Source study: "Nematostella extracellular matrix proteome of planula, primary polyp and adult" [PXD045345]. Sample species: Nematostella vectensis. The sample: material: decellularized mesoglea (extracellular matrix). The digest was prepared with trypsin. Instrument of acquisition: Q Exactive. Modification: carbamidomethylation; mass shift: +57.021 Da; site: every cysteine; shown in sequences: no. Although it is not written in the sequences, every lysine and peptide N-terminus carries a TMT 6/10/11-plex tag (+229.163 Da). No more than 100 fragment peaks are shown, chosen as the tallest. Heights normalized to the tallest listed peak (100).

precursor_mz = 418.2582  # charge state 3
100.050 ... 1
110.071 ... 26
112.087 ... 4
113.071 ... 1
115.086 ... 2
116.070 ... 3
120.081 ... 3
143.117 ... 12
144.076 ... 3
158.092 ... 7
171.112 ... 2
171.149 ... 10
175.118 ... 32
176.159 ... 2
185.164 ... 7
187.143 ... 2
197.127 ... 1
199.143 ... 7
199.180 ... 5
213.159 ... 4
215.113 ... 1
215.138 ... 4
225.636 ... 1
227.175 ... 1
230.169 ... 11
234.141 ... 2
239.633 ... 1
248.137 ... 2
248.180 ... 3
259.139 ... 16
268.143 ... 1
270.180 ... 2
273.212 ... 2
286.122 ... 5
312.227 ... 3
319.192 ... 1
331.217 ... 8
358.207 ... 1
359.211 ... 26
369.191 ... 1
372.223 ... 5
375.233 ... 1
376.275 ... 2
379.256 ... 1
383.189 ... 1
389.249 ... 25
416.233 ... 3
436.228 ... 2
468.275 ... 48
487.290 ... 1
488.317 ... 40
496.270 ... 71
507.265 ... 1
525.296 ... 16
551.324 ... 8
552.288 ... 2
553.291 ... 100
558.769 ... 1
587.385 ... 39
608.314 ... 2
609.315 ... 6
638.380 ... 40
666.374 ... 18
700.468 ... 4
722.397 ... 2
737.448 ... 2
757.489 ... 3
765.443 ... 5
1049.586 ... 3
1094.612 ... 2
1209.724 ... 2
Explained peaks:
553.291: b3
496.270: b2
468.275: a2
488.317: y4
638.380: a4
587.385: y5
175.118: y1
110.071: imm. H
359.211: b1
389.249: y3
666.374: b4
259.139: y2-NH3
525.296: a3
143.117: int. GI-CO
230.169: intact tag
171.149: int. VV-CO
331.217: a1
158.092: y1-NH3
199.143: int. VV
185.164: int. IV-CO
372.223: y3-NH3
765.443: b5
213.159: int. IV
215.138: int. IT
700.468: y6
112.087: imm. R-NH3
757.489: y7
312.227: int. IVV
171.112: int. GI
270.180: int. GIV
737.448: a5
187.143: int. IT-CO
197.127: int. IT-H2O
268.143: b3-H2O++
239.633: b2-H2O++
Match: EHGIVVITR [99%]
PTMs: only the fixed ones
Calculated mass: 1251.7502 Da
Bonds covered: 7 of 8
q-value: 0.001
Order not fixed by the main ion series: I7-T8